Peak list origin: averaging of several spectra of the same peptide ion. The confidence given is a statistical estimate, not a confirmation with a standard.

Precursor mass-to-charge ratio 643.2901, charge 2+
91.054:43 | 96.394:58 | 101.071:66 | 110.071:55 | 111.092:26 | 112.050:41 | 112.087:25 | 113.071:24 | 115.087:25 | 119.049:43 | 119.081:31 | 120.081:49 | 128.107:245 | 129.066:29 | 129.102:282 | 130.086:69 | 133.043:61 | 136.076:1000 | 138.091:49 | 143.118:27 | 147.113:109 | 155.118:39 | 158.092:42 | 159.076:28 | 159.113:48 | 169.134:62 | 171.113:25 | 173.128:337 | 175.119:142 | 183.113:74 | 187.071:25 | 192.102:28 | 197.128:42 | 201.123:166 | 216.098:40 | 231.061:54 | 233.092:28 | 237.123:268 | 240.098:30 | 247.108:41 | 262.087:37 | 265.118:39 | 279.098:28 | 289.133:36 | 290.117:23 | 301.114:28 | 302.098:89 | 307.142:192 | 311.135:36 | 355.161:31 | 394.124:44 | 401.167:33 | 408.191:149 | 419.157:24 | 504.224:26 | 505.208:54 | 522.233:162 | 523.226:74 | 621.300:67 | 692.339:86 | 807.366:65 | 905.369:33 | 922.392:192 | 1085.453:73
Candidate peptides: {"VTYN(+0.98)DAVNTC(+57.02)K": 0.99}
Mods: deamidation on N4 and carbamidomethylation on C10
Intensity explained: 73%
Residues whose order the peaks leave open: V1-T2
Fragment ions: y1-H2O+ at 129.102 | y1-NH3+ at 130.086 | C(cam) immonium at 133.043 | Y immonium at 136.076 | internal-AV-CO at 143.118 | y1+ at 147.113 | internal-DA-CO at 159.076 | internal-AV at 171.113 | a2+ at 173.128 | b2-H2O+ at 183.113 | internal-DA at 187.071 | b2+ at 201.123 | internal-NT at 216.098 | internal-N(+0.98)D at 231.061 | internal-TY-CO at 237.123 | internal-TY-H2O at 247.108 | internal-TC(+57.02) at 262.087 | internal-TY at 265.118 | internal-YN(+0.98) at 279.098 | y2-H2O+ at 289.133 | y2-NH3+ at 290.117 | internal-N(+0.98)DA at 302.098 | y2+ at 307.142 | internal-YN(+0.98)D at 394.124 | internal-N(+0.98)DAV at 401.167 | y3+ at 408.191 | y4-H2O+ at 504.224 | y4-NH3+ at 505.208 | y4+ at 522.233 | y5+ at 621.300 | y6+ at 692.339 | y7+ at 807.366 | y8-NH3+ at 905.369 | y8+ at 922.392 | y9+ at 1085.453

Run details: The sample was taken from Escherichia coli. Note that fragmentation was by HCD.